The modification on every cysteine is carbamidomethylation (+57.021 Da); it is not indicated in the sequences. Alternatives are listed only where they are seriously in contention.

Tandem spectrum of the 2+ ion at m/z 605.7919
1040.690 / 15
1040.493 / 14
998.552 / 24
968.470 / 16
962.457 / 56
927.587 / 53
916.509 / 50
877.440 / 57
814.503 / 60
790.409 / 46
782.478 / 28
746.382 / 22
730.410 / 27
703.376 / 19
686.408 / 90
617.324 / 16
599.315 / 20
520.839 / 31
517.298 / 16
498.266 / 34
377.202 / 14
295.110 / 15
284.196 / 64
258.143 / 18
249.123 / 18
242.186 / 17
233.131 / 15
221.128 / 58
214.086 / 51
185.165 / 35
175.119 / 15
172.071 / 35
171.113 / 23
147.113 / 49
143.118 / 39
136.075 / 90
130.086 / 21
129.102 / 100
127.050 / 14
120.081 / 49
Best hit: TFSEFTPPER, probability 99%
Modified residues: none
Monoisotopic mass: 1209.5666 Da
Precursor mass error: +2.2 ppm
Share of listed intensity explained: 19%
Cleavages seen: 5 of 9
Neutral mass: 1209.569 Da
Annotated peaks:
175.119	y1
498.266	y4
599.315	y5
746.382	y6
962.457	y8
249.123	b2
221.128	a2
120.081	Imm-F
Likely co-fragmented peptide: GIIIKPLVTEK/2 at m/z 605.89, with y1 147.113, b2 171.113, b3 284.196, y3 377.202, y6 686.408, y7 814.503, y8 927.587

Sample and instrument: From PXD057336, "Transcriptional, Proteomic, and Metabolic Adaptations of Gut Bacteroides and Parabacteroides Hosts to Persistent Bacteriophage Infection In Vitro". Digestion of the proteins employed trypsin. These are HCD spectra acquired on Orbitrap Exploris 480.